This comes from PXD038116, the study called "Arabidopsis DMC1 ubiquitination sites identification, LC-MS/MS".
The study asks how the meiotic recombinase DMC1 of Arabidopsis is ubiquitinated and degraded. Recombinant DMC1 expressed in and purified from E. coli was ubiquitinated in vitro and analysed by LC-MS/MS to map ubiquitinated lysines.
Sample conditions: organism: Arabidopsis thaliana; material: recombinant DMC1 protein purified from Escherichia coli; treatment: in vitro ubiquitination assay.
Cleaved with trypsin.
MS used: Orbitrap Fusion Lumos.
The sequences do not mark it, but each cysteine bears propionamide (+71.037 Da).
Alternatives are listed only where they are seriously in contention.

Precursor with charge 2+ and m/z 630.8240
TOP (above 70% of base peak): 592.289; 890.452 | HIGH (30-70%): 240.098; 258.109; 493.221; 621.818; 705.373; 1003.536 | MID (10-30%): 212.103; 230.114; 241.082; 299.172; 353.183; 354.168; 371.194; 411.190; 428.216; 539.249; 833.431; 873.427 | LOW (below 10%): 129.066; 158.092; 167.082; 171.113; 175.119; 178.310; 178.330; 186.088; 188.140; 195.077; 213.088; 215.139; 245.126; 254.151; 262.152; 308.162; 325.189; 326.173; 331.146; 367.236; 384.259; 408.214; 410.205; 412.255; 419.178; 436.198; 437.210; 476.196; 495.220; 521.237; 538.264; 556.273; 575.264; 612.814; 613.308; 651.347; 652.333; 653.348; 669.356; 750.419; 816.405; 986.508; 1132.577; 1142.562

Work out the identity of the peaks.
[(175.119, "y1+"), (262.152, "y2+"), (436.198, "y3+"), (493.221, "y4+"), (592.289, "y5+"), (705.373, "y6+"), (833.431, "y7+"), (890.452, "y8+"), (1003.536, "y9+"), (1132.577, "y10+"), (258.109, "b2+"), (371.194, "b3+"), (428.216, "b4+"), (556.273, "b5+"), (669.356, "b6+"), (158.092, "y1-NH3+"), (245.126, "y2-NH3+"), (476.196, "y4-NH3+"), (575.264, "y5-NH3+"), (816.405, "y7-NH3+"), (408.214, "y7-H2O++"), (873.427, "y8-NH3+"), (986.508, "y9-NH3+"), (240.098, "b2-H2O+"), (241.082, "b2-NH3+"), (354.168, "b3-NH3+"), (410.205, "b4-H2O+"), (411.190, "b4-NH3+"), (538.264, "b5-H2O+"), (539.249, "b5-NH3+"), (651.347, "b6-H2O+"), (652.333, "b6-NH3+"), (750.419, "b7-H2O+"), (230.114, "a2+"), (621.818, "precursor-H2O++"), (171.113, "internal IG"), (186.088, "internal GQ"), (299.172, "internal IGQ"), (331.146, "internal VGC"), (412.255, "internal IGQI")]

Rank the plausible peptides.
QEIGQIVGCSR (firm, 99%)

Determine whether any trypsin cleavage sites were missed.
None were missed.

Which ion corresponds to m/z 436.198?
The signal at m/z 436.198 is annotated y3+: the last 3 residues (CSR), charge 1+.

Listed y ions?
y1, y2, y3, y4, y5, y6, y7, y8, y9 and y10.